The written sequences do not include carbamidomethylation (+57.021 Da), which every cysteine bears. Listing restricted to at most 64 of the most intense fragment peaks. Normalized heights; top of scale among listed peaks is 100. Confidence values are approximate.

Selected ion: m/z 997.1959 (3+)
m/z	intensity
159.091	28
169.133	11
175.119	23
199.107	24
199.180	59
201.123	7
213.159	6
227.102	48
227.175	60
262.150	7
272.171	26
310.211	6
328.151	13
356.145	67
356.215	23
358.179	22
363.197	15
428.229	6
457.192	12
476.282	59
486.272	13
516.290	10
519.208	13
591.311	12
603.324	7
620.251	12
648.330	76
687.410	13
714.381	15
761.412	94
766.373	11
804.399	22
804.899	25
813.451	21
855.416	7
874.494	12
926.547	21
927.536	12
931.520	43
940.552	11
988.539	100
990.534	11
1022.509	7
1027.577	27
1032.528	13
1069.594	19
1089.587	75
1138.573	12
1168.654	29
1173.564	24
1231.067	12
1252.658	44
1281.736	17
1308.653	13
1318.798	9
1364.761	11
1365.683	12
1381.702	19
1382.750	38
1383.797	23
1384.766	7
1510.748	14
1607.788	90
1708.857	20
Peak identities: y1 +R 175.119, y2 +S 262.150, y3 +T 363.197, y4 +L 476.282, y5 +D 591.311, y6 +G 648.330, y7 +I 761.412, y8 +I 874.494, y9 +G 931.520, y10 +G 988.539, y11 +T 1089.587, y12 +Y 1252.658, y13 +E 1381.702, y14 +E 1510.748, y15 +P 1607.788, y15^2 804.399, b2 +LL 227.175, b3 +E 356.215, b8 940.552, b9 +E 1069.594, b10 +V 1168.654, b11 +I 1281.736, b12-CH4SO 1318.798, a2 199.180, int. TP 199.107, int. VI 213.159, int. EP 227.102, int. TPE 328.151, int. PEE 356.145, int. PIM[Oxidation] 358.179, int. TPEE 457.192, int. PIM[Oxidation]K 486.272, int. PEEY 519.208, int. PEEYT 620.251, int. PIM[Oxidation]KVE 714.381, y15^2 13C 804.899
Hits:
  LLEPIM[Oxidation]KVEVITPEEYTGGIIGDLTSR, 99%
Modified residues: oxidation on M6 | Molecular formula: C133H221N31O44S | Bonds covered: 21 of 26 | Source protein: Elongation factor G (fusA, Q5LMR4) | Protein positions: 614-640 | Protein's organism: Ruegeria pomeroyi | Stretches of unproven order: P4-V8

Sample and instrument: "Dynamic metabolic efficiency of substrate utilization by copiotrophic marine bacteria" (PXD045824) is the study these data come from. The study covers Alteromonas macleodii and Ruegeria pomeroyi DSS-3. The sample: strain: DSS-3; material: cells; medium: acetate. Proteolytic enzyme: trypsin. The mass spectrometer was Orbitrap Fusion.